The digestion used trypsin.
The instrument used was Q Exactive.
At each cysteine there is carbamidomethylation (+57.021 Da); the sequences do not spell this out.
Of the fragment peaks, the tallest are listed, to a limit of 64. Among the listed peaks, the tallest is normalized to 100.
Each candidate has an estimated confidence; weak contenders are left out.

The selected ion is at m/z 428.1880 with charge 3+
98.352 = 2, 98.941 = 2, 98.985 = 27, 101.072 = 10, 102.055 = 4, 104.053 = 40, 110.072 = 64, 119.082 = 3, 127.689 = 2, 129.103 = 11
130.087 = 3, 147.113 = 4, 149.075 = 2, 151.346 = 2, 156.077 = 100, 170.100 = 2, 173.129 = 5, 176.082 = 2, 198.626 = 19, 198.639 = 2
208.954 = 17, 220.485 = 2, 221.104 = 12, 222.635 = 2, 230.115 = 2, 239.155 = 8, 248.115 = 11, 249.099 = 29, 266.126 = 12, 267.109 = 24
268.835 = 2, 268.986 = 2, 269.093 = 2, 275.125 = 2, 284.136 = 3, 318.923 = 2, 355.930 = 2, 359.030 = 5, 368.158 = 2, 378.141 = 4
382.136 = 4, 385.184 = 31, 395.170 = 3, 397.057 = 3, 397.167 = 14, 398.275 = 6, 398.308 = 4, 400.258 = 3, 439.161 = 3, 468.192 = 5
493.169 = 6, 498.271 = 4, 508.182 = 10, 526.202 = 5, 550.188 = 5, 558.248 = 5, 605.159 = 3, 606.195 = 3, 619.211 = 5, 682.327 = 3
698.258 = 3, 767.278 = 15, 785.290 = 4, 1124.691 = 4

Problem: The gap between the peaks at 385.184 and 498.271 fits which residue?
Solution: With a residue mass of 113.084, leucine or isoleucine (L/I) matches the gap of 113.087.

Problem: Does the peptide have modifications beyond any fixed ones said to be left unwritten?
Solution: No.

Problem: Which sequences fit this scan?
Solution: MQHEDGSITQH - 99%

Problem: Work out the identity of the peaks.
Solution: [(101.072, "imm Q"), (102.055, "imm E"), (104.053, "imm M"), (110.072, "imm H"), (156.077, "y1"), (230.115, "int TQ"), (266.126, "y2-H2O"), (267.109, "y2-NH3"), (284.136, "y2"), (368.158, "y3-NH3"), (382.136, "int HED"), (385.184, "y3"), (395.170, "int QHE"), (397.167, "b3"), (439.161, "int HEDG"), (498.271, "y4"), (698.258, "b6"), (767.278, "b7-H2O"), (785.290, "b7")]